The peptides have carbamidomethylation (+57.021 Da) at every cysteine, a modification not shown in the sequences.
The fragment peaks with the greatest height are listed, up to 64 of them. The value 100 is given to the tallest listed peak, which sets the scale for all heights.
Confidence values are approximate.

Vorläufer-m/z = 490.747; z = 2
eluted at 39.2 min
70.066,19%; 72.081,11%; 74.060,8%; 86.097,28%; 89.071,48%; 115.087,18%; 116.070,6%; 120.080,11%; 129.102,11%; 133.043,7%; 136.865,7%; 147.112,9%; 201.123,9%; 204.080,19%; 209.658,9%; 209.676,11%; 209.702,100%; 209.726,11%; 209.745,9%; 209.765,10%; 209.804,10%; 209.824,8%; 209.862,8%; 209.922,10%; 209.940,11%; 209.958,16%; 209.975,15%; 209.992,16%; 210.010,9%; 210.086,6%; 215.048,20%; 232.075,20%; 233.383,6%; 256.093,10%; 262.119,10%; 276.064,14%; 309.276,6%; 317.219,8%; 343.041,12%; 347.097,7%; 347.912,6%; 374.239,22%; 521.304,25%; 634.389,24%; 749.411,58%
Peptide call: ACDLFGGLK 0.99
Mods: only the fixed ones
Calculated monoisotopic mass: 979.4797 Da
Matched intensity: 36%
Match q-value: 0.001
Source protein: Saposin B-type domain-containing protein (DDB_G0282153, Q54SX7)
Position in protein: 141-149
Taxon: Dictyostelium discoideum
Precursor neutral mass: 979.479 Da
Order not fixed by the main ion series: A1-C2, G7-L8
Fragment assignments: 147.112 -> y1 +K, 317.219 -> y3 +GL, 374.239 -> y4 +G, 521.304 -> y5 +F, 634.389 -> y6 +L, 749.411 -> y7 +D, 232.075 -> b2 +AC, 347.097 -> b3 +D, 129.102 -> y1-H2O, 204.080 -> a2, 262.119 -> internal FGG, 86.097 -> imm L/I, 120.080 -> imm F, 133.043 -> imm C(cam)

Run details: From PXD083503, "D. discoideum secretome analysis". The sample material stems from Dictyostelium discoideum. The study asks which proteins starved Dictyostelium discoideum amoebae secrete, to list candidate bacteriolytic effectors acting against Pseudomonas aeruginosa. Secreted proteins from a cell-free supernatant of starved cells were identified by LC-MS/MS in a single run. Experimental condition: material: culture supernatant (secretome); treatment: starvation; time: 6 h; medium: phosphate buffer-sorbitol with 100 µM CaCl2. Cleavage enzyme: trypsin. For these measurements the instrument was Q Exactive.